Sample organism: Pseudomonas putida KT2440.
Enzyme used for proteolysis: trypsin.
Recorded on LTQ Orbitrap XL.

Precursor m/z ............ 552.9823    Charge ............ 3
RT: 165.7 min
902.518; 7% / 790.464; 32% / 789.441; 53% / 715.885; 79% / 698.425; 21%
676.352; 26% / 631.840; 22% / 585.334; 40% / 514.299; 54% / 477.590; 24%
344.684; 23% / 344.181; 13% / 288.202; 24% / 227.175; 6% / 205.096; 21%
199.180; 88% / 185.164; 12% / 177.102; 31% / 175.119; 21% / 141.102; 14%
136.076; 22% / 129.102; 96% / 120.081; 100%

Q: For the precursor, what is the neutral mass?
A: Subtract 1.00728 from the m/z and multiply the result by 3: 1655.925 Da.

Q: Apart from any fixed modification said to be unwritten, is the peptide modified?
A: No, nothing to report.

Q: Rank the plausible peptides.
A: LLPASSFDKLAPELR (99%)

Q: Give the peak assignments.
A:
| m/z | ion |
|---|---|
| 120.081 | imm(F) |
| 175.119 | y1 |
| 199.180 | a2 |
| 227.175 | b2 |
| 288.202 | y2 |
| 477.590 | y13³⁺ |
| 514.299 | y4 |
| 585.334 | y5 |
| 631.840 | y11²⁺ |
| 698.425 | y6 |
| 715.885 | y13²⁺ |